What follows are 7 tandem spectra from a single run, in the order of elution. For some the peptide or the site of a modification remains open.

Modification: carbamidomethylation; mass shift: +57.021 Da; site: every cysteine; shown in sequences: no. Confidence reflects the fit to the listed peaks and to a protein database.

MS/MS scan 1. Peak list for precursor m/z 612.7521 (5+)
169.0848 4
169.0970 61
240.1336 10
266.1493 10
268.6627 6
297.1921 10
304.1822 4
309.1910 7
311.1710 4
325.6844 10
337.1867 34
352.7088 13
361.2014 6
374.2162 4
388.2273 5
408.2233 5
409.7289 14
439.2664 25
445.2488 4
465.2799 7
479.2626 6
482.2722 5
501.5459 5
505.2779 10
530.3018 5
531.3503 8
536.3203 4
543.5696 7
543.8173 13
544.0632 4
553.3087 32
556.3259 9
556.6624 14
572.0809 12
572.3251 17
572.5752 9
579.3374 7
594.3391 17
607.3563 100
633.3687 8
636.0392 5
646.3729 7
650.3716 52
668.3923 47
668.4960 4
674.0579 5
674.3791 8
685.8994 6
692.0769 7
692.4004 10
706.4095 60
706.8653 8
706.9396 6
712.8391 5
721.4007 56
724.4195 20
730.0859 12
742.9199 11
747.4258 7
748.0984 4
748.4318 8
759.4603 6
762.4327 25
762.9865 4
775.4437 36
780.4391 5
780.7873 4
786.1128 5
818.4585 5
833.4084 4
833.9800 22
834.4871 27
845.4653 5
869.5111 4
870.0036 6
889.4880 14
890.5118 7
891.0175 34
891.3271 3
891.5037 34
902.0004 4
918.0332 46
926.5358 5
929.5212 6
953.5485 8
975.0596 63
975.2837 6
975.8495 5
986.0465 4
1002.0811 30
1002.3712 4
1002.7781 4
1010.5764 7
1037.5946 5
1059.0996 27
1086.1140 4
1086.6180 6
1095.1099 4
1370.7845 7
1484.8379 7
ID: K(+114.04)PAAAPAPAPAPAPAPAKPKEEKIDLSAIK
Estimated probability: 95%
Other contenders: n/a
Modified residues: a diglycine remnant of ubiquitin on K1 | Intensity explained: 44% | Source protein: Myosin light chain 1/3, skeletal muscle isoform (Myl1, P05977)
Annotated peaks: 240.1336 (internal PAA) | 266.1493 (internal PAP) | 297.1921 (internal PAK) | 311.1710 (internal PAAA) | 325.6844 (b6 2+) | 337.1867 (internal APAP) | 361.2014 (b7 2+) | 408.2233 (internal PAAAP) | 409.7289 (b8 2+) | 445.2488 (b9 2+) | 465.2799 (internal PAPAK) | 479.2626 (internal PAAAPA) | 482.2722 (b4) | 505.2779 (internal PAPAPA) | 531.3503 (y5) | 553.3087 (b5) | 556.3259 (y15 3+) | 556.6624 (y15 3+ isotope) | 636.0392 (y18 3+) | 646.3729 (y6) | 650.3716 (b6) | 668.3923 (y19 3+) | 685.8994 (y12 2+) | 692.0769 (y20 3+) | 721.4007 (b7) | 724.4195 (y21 3+) | 748.0984 (y22 3+) | 748.4318 (y22 3+ isotope) | 759.4603 (y7) | 780.4391 (y23 3+) | 818.4585 (b8) | 833.9800 (y15 2+) | 834.4871 (y15 2+ isotope) | 845.4653 (b18 2+) | 869.5111 (y16 2+) | 889.4880 (b9) | 918.0332 (y17 2+) | 953.5485 (y18 2+) | 1002.0811 (y19 2+) | 1037.5946 (y20 2+) | 1086.1140 (y21 2+) | 1086.6180 (y21 2+ isotope) | 1370.7845 (y12)

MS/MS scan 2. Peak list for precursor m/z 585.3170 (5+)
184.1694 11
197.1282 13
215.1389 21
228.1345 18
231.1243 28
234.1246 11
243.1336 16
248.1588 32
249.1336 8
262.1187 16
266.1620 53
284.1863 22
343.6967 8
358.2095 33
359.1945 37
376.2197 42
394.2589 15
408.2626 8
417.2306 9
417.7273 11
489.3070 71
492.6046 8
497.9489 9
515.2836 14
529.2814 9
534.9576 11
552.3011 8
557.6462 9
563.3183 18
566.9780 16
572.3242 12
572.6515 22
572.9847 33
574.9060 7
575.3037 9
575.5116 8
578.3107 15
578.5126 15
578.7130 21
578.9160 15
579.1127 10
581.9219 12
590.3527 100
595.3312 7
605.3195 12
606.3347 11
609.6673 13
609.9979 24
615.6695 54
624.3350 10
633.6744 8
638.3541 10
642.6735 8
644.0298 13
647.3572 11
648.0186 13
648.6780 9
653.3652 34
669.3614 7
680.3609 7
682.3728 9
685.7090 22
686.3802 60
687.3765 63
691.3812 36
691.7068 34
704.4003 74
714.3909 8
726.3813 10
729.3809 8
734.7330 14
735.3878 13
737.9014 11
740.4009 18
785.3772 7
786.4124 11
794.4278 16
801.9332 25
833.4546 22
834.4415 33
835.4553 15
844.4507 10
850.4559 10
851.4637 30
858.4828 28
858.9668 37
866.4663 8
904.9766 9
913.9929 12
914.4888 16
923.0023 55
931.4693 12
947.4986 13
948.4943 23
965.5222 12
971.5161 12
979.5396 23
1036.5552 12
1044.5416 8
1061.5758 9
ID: KHKPPKVQEK(+114.04)CQLEINFNTLQTK
Estimated probability: 85%
Other contenders: KHKPPK(+114.04)VQEKCQLEINFNTLQTK 15%
Too few site-determining ions to place the modification firmly.
Modified residues: a diglycine remnant of ubiquitin on K10 | Intensity explained: 65% | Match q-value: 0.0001 | Source protein: Alpha-actinin-2 (Actn2, Q9JI91)
Annotated peaks, assuming the first: 197.1282 (internal TL-H2O) | 215.1389 (internal TL) | 228.1345 (internal VQ) | 234.1246 (internal NF-CO) | 243.1336 (internal LE) | 248.1588 (y2) | 249.1336 (b2-NH3) | 262.1187 (internal NF) | 266.1620 (b2) | 343.6967 (y6-H2O 2+) | 358.2095 (b9 3+) | 359.1945 (y3-NH3) | 376.2197 (y3) | 394.2589 (b3) | 408.2626 (b7 2+) | 417.2306 (y7-H2O 2+) | 417.7273 (y7-NH3 2+) | 489.3070 (y4) | 534.9576 (b12 3+) | 572.6515 (b13 3+) | 572.9847 (b13 3+ isotope) | 581.9219 (parent-NH3 5+) | 590.3527 (y5) | 615.6695 (b14 3+) | 653.3652 (b15 3+) | 686.3802 (y6-H2O) | 687.3765 (y6-NH3) | 691.3812 (b16 3+) | 704.4003 (y6) | 729.3809 (b11-NH3 2+) | 737.9014 (b11 2+) | 740.4009 (b17 3+) | 801.9332 (b12 2+) | 833.4546 (y7-H2O) | 834.4415 (y7-NH3) | 851.4637 (y7) | 858.4828 (b13 2+) | 913.9929 (b14-H2O 2+) | 914.4888 (b14-NH3 2+) | 923.0023 (b14 2+) | 947.4986 (y8-H2O) | 948.4943 (y8-NH3) | 965.5222 (y8) | 979.5396 (b15 2+) | 1036.5552 (b16 2+) | 1061.5758 (y9-NH3)

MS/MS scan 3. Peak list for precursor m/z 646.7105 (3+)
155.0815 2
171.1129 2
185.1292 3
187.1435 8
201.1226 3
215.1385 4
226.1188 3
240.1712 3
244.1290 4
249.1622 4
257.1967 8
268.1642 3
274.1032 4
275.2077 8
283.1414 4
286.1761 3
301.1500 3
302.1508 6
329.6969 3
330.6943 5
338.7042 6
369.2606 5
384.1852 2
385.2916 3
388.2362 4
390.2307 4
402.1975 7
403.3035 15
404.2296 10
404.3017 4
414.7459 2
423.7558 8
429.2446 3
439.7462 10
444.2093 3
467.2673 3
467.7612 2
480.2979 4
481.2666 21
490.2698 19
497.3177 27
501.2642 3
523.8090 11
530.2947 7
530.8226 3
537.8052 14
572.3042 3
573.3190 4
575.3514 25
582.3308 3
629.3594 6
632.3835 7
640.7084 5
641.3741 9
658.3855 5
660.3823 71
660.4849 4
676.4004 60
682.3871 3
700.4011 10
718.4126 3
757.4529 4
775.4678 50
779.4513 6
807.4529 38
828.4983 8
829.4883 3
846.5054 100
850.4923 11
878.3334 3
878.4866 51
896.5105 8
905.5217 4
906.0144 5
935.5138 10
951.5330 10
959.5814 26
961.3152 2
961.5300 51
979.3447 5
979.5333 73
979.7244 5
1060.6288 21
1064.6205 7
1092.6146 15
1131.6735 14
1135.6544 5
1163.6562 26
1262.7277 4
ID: RVIQYFATIAVTGDKKK
Estimated probability: 99%
Other contenders: n/a
Modified residues: none | Intensity explained: 87% | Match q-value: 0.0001
Annotated peaks: 171.1129 (internal AV) | 185.1292 (internal IA) | 187.1435 (internal TI-CO) | 201.1226 (internal VT) | 215.1385 (internal TI) | 244.1290 (internal DK) | 249.1622 (b4 2+) | 257.1967 (y2-H2O) | 268.1642 (internal ATI-H2O) | 274.1032 (internal TGD) | 275.2077 (y2) | 286.1761 (internal ATI) | 301.1500 (internal GDK) | 329.6969 (y6-H2O 2+) | 330.6943 (b5 2+) | 338.7042 (y6 2+) | 369.2606 (b3) | 385.2916 (y3-H2O) | 388.2362 (y7 2+) | 402.1975 (internal TGDK) | 403.3035 (y3) | 404.2296 (b6 2+) | 414.7459 (y8-H2O 2+) | 423.7558 (y8 2+) | 429.2446 (internal GDKK) | 439.7462 (b7 2+) | 480.2979 (y9 2+) | 481.2666 (b8-H2O 2+) | 490.2698 (b8 2+) | 497.3177 (b4) | 530.8226 (y10 2+) | 537.8052 (b9-H2O 2+) | 573.3190 (b10-H2O 2+) | 575.3514 (y5) | 582.3308 (b10 2+) | 632.3835 (a5) | 640.7084 (parent-H2O 3+) | 658.3855 (y6-H2O) | 660.3823 (b5) | 676.4004 (y6) | 682.3871 (b12 2+) | 757.4529 (y7-H2O) | 775.4678 (y7) | 779.4513 (a6) | 807.4529 (b6) | 828.4983 (y8-H2O) | 829.4883 (y8-NH3) | 846.5054 (y8) | 850.4923 (a7) | 878.4866 (b7) | 896.5105 (b16 2+) | 959.5814 (y9) | 961.5300 (b8-H2O) | 979.5333 (b8) | 1060.6288 (y10) | 1064.6205 (a9) | 1092.6146 (b9) | 1131.6735 (y11) | 1135.6544 (a10) | 1163.6562 (b10) | 1262.7277 (b11)

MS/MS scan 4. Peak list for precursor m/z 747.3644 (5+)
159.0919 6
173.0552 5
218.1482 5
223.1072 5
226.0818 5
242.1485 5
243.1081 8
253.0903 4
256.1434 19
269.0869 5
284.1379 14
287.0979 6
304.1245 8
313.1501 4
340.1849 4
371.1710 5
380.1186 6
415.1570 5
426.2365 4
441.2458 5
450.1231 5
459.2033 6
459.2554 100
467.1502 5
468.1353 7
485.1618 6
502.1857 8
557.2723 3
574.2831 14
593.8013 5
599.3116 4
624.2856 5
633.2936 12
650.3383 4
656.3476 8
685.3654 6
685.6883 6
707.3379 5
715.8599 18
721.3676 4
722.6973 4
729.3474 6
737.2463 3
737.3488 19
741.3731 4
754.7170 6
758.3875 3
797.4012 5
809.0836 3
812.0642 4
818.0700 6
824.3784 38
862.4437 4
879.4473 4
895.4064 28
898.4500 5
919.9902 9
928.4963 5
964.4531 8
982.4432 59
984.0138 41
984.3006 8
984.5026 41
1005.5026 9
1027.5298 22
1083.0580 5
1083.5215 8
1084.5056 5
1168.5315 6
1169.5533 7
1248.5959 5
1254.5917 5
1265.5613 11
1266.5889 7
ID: GDNQSPIELHTK(+114.04)DIKHDPSLQPWSASYDPGSAK
Estimated probability: 50%
Other contenders: GDNQSPIELHTKDIK(+114.04)HDPSLQPWSASYDPGSAK 40%
Too few site-determining ions to place the modification firmly.
Source protein: Carbonic anhydrase 3 (Ca3, P16015)
Annotated peaks, assuming the first: 159.0919 (immonium W) | 173.0552 (b2) | 218.1482 (y2) | 242.1485 (internal LQ) | 243.1081 (internal NQ) | 253.0903 (internal HD) | 256.1434 (internal PW-CO) | 269.0869 (b3-H2O) | 284.1379 (internal PW) | 287.0979 (b3) | 313.1501 (internal QSP) | 340.1849 (internal PIE) | 371.1710 (internal PWS) | 415.1570 (b4) | 426.2365 (internal QSPI) | 441.2458 (y5-H2O) | 459.2554 (y5) | 485.1618 (b5-NH3) | 502.1857 (b5) | 574.2831 (y6) | 624.2856 (y12-H2O 2+) | 633.2936 (y12 2+) | 737.3488 (y7) | 824.3784 (y8) | 895.4064 (y9) | 982.4432 (y10) | 1083.5215 (y20-H2O 2+) | 1168.5315 (y11) | 1265.5613 (y12)

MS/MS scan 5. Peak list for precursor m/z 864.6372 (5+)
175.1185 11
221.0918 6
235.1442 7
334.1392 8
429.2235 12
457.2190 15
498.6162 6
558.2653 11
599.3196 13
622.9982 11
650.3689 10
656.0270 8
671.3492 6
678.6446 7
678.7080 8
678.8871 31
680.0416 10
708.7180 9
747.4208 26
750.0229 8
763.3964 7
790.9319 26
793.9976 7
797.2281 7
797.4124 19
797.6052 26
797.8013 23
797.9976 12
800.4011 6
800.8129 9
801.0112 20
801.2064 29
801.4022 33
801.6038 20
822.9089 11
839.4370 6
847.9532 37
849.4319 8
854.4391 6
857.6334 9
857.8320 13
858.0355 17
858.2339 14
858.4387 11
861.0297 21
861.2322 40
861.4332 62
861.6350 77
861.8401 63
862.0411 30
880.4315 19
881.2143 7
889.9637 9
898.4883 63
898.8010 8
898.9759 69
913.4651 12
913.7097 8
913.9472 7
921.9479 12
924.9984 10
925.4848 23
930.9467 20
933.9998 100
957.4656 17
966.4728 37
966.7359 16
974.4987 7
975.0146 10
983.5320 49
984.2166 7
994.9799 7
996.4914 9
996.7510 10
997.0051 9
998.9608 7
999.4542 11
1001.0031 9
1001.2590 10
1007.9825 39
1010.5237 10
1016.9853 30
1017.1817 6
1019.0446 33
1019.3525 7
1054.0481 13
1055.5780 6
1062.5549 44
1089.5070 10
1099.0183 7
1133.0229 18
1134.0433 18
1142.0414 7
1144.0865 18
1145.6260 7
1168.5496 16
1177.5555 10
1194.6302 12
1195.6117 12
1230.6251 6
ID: YGVHTLEINRANFEDTATYSAVATNSHGQVSTNAAVVVRR
Estimated probability: 99%
Other contenders: n/a
Modified residues: none | Intensity explained: 65% | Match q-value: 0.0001 | Source protein: Myomesin 2 (Myom2, Q14BI5)
Annotated peaks: 175.1185 (y1) | 221.0918 (b2) | 429.2235 (a4) | 457.2190 (b4) | 498.6162 (y14 3+) | 558.2653 (b5) | 599.3196 (y17 3+) | 622.9982 (y18 3+) | 650.3689 (y12 2+) | 656.0270 (y19 3+) | 671.3492 (b6) | 678.8871 (y13 2+) | 708.7180 (y21 3+) | 747.4208 (y14 2+) | 790.9319 (y15 2+) | 800.4011 (b7) | 822.9089 (b14 2+) | 839.4370 (y16-NH3 2+) | 847.9532 (y16 2+) | 861.0297 (parent-H2O 5+) | 861.2322 (parent-NH3 5+) | 861.4332 (parent-NH3 5+ isotope) | 861.6350 (parent-NH3 5+ 2nd isotope) | 861.8401 (parent-NH3 5+ 3rd isotope) | 880.4315 (b15 2+) | 889.9637 (y17-NH3 2+) | 898.4883 (y17 2+) | 913.4651 (b8) | 921.9479 (b16-H2O 2+) | 924.9984 (y18-H2O 2+) | 925.4848 (y18-NH3 2+) | 930.9467 (b16 2+) | 933.9998 (y18 2+) | 957.4656 (b17-H2O 2+) | 966.4728 (b17 2+) | 975.0146 (y19-NH3 2+) | 983.5320 (y19 2+) | 1007.9825 (b18-H2O 2+) | 1010.5237 (y20-NH3 2+) | 1016.9853 (b18 2+) | 1019.0446 (y20 2+) | 1054.0481 (y21-NH3 2+) | 1055.5780 (y10-NH3) | 1062.5549 (y21 2+) | 1089.5070 (b19-H2O 2+) | 1133.0229 (b20-H2O 2+) | 1142.0414 (b20 2+) | 1144.0865 (y22 2+) | 1168.5496 (b21-H2O 2+) | 1177.5555 (b21 2+) | 1194.6302 (y23 2+)

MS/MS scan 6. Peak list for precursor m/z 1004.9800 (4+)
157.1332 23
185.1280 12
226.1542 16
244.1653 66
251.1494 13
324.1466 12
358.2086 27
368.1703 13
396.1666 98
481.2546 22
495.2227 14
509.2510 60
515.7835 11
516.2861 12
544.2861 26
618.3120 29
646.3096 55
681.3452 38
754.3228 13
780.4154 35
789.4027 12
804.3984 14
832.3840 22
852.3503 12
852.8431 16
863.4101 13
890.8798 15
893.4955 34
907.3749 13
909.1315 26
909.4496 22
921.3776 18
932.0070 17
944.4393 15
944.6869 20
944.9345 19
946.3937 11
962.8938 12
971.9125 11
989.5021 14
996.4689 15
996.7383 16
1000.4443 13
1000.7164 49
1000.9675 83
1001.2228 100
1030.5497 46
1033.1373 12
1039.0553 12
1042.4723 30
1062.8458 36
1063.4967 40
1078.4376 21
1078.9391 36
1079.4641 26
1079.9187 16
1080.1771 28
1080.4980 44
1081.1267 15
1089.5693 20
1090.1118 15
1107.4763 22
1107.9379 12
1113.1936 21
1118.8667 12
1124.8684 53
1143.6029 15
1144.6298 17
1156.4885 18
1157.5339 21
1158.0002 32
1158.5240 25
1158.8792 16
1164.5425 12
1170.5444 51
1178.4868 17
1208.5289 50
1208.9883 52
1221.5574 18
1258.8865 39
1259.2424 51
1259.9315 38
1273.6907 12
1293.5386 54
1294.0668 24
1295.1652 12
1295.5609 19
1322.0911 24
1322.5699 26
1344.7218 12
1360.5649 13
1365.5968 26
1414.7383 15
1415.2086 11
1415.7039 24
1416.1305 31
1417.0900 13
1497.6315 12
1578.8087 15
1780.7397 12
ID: (-17.03)-QFHLHWGSSDDHGSEHTVDGVKYAAELHLVHWNPK
Estimated probability: 99%
Other contenders: n/a
Modified residues: cyclisation to pyroglutamate on the N-terminus | Intensity explained: 42% | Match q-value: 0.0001 | Source protein: Carbonic anhydrase 3 (Ca3, P16015)
Annotated peaks: 226.1542 (y2-H2O) | 244.1653 (y2) | 358.2086 (y3) | 368.1703 (a3) | 396.1666 (b3) | 481.2546 (a4) | 509.2510 (b4) | 515.7835 (y8 2+) | 516.2861 (y8 2+ isotope) | 544.2861 (y4) | 618.3120 (a5) | 646.3096 (b5) | 681.3452 (y5) | 780.4154 (y6) | 789.4027 (y13 2+) | 832.3840 (b6) | 852.3503 (b15 2+) | 893.4955 (y7) | 962.8938 (b17-NH3 2+) | 996.4689 (b27 3+) | 1000.7164 (parent-NH3 4+) | 1000.9675 (parent-NH3 4+ isotope) | 1001.2228 (parent-NH3 4+ 2nd isotope) | 1030.5497 (y8) | 1078.4376 (b19 2+) | 1078.9391 (b19 2+ isotope) | 1156.4885 (b21 2+) | 1158.5240 (b31 3+) | 1178.4868 (b10) | 1293.5386 (b11) | 1414.7383 (y12)

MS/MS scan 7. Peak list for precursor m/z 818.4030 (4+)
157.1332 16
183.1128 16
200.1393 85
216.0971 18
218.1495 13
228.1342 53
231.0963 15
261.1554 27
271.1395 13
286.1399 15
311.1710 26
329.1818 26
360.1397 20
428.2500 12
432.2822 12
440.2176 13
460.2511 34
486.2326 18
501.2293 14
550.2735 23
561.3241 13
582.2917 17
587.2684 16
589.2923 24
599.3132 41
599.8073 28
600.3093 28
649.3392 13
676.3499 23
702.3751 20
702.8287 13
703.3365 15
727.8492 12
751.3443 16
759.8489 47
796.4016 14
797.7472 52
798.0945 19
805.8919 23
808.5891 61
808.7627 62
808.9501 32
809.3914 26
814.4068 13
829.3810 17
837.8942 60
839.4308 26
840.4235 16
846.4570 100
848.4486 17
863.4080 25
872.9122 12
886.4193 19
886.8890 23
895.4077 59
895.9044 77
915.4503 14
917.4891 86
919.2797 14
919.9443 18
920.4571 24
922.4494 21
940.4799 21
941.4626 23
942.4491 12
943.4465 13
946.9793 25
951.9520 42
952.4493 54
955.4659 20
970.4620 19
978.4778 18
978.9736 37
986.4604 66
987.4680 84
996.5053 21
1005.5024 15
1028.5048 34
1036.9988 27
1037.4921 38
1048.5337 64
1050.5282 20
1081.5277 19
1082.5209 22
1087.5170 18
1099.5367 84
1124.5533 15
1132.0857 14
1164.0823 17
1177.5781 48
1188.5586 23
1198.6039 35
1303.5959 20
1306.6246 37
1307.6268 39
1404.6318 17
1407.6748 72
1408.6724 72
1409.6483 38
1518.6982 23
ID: AAQSQLSQGDLVVAIDGVNTDTM(+15.99)THLEAQNK
Estimated probability: 99%
Other contenders: n/a
Modified residues: oxidation on M23 | Intensity explained: 47% | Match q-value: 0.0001 | Source protein: LIM domain-binding protein 3 (Ldb3, Q9JKS4)
Annotated peaks: 261.1554 (y2) | 271.1395 (b3) | 286.1399 (y5-H2O 2+) | 460.2511 (y4) | 486.2326 (b5) | 582.2917 (b6-NH3) | 589.2923 (y5) | 599.3132 (b6) | 702.3751 (y6) | 702.8287 (y12 2+) | 703.3365 (y12 2+ isotope) | 727.8492 (y13-CH4SO 2+) | 751.3443 (y13-NH3 2+) | 759.8489 (y13 2+) | 796.4016 (b8-H2O) | 805.8919 (y15-CH4SO 2+) | 809.3914 (y14 2+) | 814.4068 (b8) | 829.3810 (y15-NH3 2+) | 837.8942 (y15 2+) | 839.4308 (y7) | 863.4080 (y16-CH4SO 2+) | 886.8890 (y16-NH3 2+) | 895.4077 (y16 2+) | 895.9044 (y16 2+ isotope) | 919.9443 (y17-CH4SO 2+) | 940.4799 (y8) | 943.4465 (y17-NH3 2+) | 951.9520 (y17 2+) | 952.4493 (y17 2+ isotope) | 955.4659 (y18-CH4SO 2+) | 978.4778 (y18-H2O 2+) | 978.9736 (y18-H2O 2+ isotope) | 986.4604 (b10) | 987.4680 (y18 2+) | 1028.5048 (y19-NH3 2+) | 1036.9988 (y19 2+) | 1037.4921 (y19 2+ isotope) | 1081.5277 (b11-H2O) | 1082.5209 (b11-NH3) | 1087.5170 (y9) | 1099.5367 (b11) | 1188.5586 (y10) | 1198.6039 (b12) | 1303.5959 (y11) | 1404.6318 (y12) | 1518.6982 (y13)
Probably co-isolated: NLTEEMAGLDETIAK, 2+, precursor 817.90. Ions: 218.1495 (y2) | 228.1342 (b2) | 329.1818 (b3) | 432.2822 (y4) | 561.3241 (y5) | 587.2684 (b5) | 676.3499 (y6) | 846.4570 (y8) | 917.4891 (y9) | 1048.5337 (y10) | 1177.5781 (y11) | 1306.6246 (y12) | 1407.6748 (y13)

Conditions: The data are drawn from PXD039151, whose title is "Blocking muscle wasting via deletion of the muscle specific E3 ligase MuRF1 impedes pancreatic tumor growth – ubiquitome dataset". The sample was taken from Mus musculus. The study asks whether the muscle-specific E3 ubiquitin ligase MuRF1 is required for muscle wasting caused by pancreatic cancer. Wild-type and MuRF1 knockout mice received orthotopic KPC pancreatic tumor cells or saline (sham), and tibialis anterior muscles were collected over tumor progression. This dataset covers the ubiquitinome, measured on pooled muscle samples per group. enzyme=trypsin. Measured on Orbitrap Fusion Lumos (HCD).